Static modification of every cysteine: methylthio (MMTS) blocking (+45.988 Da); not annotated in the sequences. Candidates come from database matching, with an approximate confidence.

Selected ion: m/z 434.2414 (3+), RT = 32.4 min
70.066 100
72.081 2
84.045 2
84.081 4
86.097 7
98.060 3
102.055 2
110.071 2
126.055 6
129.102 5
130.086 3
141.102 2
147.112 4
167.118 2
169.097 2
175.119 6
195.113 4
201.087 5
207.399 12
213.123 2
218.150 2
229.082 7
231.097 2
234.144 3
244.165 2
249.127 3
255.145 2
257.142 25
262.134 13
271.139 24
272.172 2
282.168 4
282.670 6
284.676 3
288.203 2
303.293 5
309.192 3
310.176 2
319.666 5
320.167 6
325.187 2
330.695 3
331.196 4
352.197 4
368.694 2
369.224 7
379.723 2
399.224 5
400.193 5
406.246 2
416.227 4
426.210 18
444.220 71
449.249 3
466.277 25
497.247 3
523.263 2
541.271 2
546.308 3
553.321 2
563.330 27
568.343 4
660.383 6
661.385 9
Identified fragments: y1 175.119; y2 272.172; y3 369.224; y4 466.277; y5 563.330; y5(2+) 282.168; y6 660.383; y6(2+) 330.695; y2-17 255.145; y3-17 352.197; y4-17 449.249; y5-17 546.308; Imm-P 70.066
Peptide call: TGSPAARPPPPPR (very strong, 99%)
Modified residues: none
Molecular formula: C57H93N19O16
Precursor mass error: -1.8 ppm
Explained intensity: 38%
Bond coverage: 6 of 12
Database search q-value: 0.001
Precursor neutral mass: 1299.702 Da
Stretches of unproven order: T1-R7

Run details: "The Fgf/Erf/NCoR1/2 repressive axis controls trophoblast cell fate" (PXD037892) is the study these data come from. Derived from Mus musculus. Cleaved with trypsin. Peptide fragmentation: HCD.